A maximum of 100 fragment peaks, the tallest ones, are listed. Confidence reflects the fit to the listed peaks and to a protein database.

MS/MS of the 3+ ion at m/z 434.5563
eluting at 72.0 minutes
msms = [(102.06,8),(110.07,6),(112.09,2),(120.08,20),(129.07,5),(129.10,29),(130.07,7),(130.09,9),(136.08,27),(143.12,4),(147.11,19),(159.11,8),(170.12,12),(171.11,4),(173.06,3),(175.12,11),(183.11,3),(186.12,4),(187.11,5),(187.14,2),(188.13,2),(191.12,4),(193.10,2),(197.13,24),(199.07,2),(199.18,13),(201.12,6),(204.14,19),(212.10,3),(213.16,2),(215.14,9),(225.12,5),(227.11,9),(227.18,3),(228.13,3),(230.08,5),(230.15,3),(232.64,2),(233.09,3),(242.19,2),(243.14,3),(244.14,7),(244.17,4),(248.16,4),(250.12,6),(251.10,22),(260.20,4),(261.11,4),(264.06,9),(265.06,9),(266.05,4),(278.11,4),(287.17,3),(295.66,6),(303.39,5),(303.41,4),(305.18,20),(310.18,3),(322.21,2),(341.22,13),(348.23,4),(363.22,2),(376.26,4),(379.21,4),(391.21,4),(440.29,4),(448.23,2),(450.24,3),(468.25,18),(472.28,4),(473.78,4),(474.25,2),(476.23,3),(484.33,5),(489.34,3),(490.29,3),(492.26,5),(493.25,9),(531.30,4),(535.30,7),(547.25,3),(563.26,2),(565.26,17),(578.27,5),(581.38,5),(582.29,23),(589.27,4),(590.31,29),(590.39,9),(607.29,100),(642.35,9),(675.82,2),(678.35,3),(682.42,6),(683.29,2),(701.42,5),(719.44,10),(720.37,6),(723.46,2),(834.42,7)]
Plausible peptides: {"SRFTDINYTGK": "secure, 99%"}
Mods: none
Precursor error: +4.5 ppm
Matched intensity: 49%
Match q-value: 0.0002
Fragment ions:
R-NH3 immonium	112.09
F immonium	120.08
y1-H2O	129.10
y1-NH3	130.09
Y immonium	136.08
y1	147.11
y2-H2O	186.12
y2-NH3	187.11
y2	204.14
b2-NH3	227.11
internal-IN	228.13
b2	244.14
internal-NY-CO	250.12
internal-NY	278.11
y3-H2O	287.17
y3	305.18
a3	363.22
b3	391.21
y4-H2O	450.24
y4	468.25
b4-H2O	474.25
b4	492.26
y5-NH3	565.26
b10^2+	578.27
y5	582.29
b5-H2O	589.27
b5	607.29
y6-NH3	678.35
b6	720.37
b7	834.42
Likely co-fragmented peptide: EIDGGLETIKTK, 3+, precursor 435.24. Ions: b2 243.14, y2 248.16, y3 376.26, y4 489.34, y5 590.39, y6 719.44

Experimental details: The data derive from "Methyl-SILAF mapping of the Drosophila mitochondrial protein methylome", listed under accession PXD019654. The sample was taken from Drosophila melanogaster. The proteins had been digested by trypsin. Which fragmentation method? HCD.